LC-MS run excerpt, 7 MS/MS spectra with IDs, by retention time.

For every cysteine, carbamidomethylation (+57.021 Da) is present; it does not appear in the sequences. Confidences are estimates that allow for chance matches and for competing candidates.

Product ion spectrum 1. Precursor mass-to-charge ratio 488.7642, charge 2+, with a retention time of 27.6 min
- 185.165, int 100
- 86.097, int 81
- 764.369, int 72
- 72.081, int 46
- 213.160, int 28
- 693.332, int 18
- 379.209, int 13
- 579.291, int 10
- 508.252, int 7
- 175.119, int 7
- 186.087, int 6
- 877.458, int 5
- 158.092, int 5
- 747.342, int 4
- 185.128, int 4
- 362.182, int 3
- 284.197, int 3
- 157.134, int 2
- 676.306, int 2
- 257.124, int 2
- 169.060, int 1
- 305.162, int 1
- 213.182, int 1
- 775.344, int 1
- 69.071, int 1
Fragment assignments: 175.119 = y_1, 379.209 = y_3, 508.252 = y_4, 579.291 = y_5, 693.332 = y_6, 764.369 = y_7, 877.458 = y_8, 213.160 = b_2, 284.197 = b_3, 158.092 = y_1-NH3, 305.162 = y_2-NH3, 362.182 = y_3-NH3, 676.306 = y_6-NH3, 747.342 = y_7-NH3, 185.165 = a_2, 157.134 = internal IA-CO, 185.128 = internal IA, 186.087 = internal AN, 257.124 = internal ANA, 72.081 = Imm-V, 86.097 = Imm-L/I
Ranking:
#1 VIANAEGFR 0.99
Bond coverage: 7 of 8

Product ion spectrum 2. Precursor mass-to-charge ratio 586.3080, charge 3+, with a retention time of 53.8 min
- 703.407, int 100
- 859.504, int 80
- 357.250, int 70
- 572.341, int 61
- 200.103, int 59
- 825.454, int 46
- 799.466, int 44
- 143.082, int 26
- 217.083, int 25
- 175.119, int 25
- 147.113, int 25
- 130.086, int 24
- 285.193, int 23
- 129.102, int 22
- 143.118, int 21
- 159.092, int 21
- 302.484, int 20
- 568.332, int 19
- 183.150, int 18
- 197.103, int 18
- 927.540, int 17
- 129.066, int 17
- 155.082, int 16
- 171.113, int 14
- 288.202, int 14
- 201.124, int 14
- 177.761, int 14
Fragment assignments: 147.113 = y_1, 357.250 = y_3, 572.341 = y_6, 799.466 = y_9, 927.540 = y_11, 217.083 = b_2, 129.102 = y_1-H2O, 130.086 = y_1-NH3, 200.103 = internal AAG
Ranking:
#1 TDAATVEAAGAGGLSGAPLK 0.90
Bond coverage: 6 of 19 | Protein match: Dihydroorotate dehydrogenase (quinone) (pyrD, A0A147F7L2)

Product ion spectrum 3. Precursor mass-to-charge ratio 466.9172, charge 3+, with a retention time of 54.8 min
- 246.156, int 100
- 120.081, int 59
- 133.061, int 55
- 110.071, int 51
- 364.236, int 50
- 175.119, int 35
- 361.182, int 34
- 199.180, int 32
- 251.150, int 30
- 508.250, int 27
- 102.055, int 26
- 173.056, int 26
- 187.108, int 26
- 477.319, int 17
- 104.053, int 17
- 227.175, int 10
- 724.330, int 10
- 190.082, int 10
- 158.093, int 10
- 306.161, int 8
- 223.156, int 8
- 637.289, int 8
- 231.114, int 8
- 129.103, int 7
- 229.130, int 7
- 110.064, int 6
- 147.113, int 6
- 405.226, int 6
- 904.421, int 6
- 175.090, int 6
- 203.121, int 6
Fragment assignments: 175.119 = y_1, 246.156 = y_2, 361.182 = y_3, 508.250 = y_4, 637.289 = y_5, 724.330 = y_6, 227.175 = b_2, 364.236 = b_3, 477.319 = b_4, 158.093 = y_1-NH3, 229.130 = y_2-NH3, 904.421 = y_8-H2O, 199.180 = a_2, 223.156 = internal LH-CO, 251.150 = internal LH, 102.055 = Imm-E, 110.071 = Imm-H, 120.081 = Imm-F
Ranking:
#1 ILHLPTSEFDAR 0.99
Bond coverage: 9 of 11

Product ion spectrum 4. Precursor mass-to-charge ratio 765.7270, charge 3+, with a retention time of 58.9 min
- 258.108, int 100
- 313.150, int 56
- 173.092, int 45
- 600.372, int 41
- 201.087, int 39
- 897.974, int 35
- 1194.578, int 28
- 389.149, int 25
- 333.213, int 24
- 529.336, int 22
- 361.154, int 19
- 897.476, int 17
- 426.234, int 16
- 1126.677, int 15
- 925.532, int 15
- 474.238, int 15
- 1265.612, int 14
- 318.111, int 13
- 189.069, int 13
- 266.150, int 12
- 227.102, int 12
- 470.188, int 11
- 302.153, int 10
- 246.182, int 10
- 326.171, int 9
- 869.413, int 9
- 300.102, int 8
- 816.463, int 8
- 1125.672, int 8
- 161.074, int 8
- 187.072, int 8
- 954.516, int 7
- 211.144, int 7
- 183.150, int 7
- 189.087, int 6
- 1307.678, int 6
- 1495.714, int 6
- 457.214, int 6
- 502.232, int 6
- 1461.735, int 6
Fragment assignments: 246.182 = y_2, 333.213 = y_3, 529.336 = y_5, 600.372 = y_6, 925.532 = y_9, 897.476 = y_17^2, 201.087 = b_2, 258.108 = b_3, 389.149 = b_4, 502.232 = b_5, 173.092 = a_2, 361.154 = a_4, 474.238 = a_5, 161.074 = internal GM-CO, 183.150 = internal LP-CO, 187.072 = internal EG, 189.069 = internal GM, 211.144 = internal LP, 227.102 = internal PE, 300.102 = internal EGM-H2O, 302.153 = internal GML, 318.111 = internal EGM, 326.171 = internal PLD, 470.188 = internal PEQD, 897.974 = y_17^2 isotope
Ranking:
#1 AEGMLPEQDGSRVPLDAPVSVK 0.90
Bond coverage: 9 of 21

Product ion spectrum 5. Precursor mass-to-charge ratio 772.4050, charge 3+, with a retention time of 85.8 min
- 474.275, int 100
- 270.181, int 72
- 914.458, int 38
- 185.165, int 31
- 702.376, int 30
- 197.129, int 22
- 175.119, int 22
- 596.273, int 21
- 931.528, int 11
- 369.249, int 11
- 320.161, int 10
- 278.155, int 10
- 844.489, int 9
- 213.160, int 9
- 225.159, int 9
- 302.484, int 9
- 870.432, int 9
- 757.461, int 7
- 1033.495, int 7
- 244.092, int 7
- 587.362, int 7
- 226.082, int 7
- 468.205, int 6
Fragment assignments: 175.119 = y_1, 702.376 = y_5, 914.458 = y_7, 270.181 = b_3, 369.249 = b_4
Ranking:
#1 GVIVYPEGTLTRDPDLWPMR 0.90
Bond coverage: 5 of 19 | Protein match: Acyl-phosphate glycerol 3-phosphate acyltransferase (RSA3_09870, A0A147F7C2)

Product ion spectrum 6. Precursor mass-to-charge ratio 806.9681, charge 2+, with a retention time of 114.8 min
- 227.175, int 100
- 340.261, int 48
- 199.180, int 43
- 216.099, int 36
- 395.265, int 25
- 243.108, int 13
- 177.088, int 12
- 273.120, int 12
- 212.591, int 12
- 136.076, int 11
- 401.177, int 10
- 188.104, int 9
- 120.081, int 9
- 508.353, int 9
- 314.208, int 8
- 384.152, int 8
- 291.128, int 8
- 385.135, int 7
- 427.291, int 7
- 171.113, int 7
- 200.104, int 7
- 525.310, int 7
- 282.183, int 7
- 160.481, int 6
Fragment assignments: 177.088 = y_2, 291.128 = y_3, 227.175 = b_2, 340.261 = b_3, 273.120 = y_3-H2O, 401.177 = y_4-H2O, 199.180 = a_2, 171.113 = internal VA, 188.104 = internal NT-CO, 200.104 = internal AAG, 216.099 = internal NT, 243.108 = internal QN, 314.208 = internal LLS, 427.291 = internal LLLS
Ranking:
#1 LLLLSVSGVAAGLQNTG 0.90
Bond coverage: 4 of 16

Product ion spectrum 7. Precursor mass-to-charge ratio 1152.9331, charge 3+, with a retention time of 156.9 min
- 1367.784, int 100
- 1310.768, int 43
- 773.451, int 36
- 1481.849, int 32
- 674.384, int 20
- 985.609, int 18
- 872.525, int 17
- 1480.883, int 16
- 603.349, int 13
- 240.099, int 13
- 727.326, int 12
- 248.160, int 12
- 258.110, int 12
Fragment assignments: 248.160 = y_2, 603.349 = y_6, 674.384 = y_7, 773.451 = y_8, 872.525 = y_9, 985.609 = y_10, 1310.768 = y_13, 1367.784 = y_14, 1480.883 = y_15, 727.326 = b_8-H2O, 240.099 = internal EQ-H2O, 258.110 = internal EQ
Ranking:
#1 ADVTDATALDAAFTEVEQQLGPVEIVVANAGITK 0.90
Bond coverage: 9 of 33

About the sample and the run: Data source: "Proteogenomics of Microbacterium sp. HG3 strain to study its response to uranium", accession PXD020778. Sample species: Microbacterium sp. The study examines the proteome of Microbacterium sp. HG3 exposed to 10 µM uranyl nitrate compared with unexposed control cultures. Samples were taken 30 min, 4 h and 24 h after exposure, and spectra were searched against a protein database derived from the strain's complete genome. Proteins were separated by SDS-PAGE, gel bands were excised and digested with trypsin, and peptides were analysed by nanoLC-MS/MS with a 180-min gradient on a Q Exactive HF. Sample conditions: strain: HG3. Digestion was done with trypsin. Recorded on Q Exactive HF.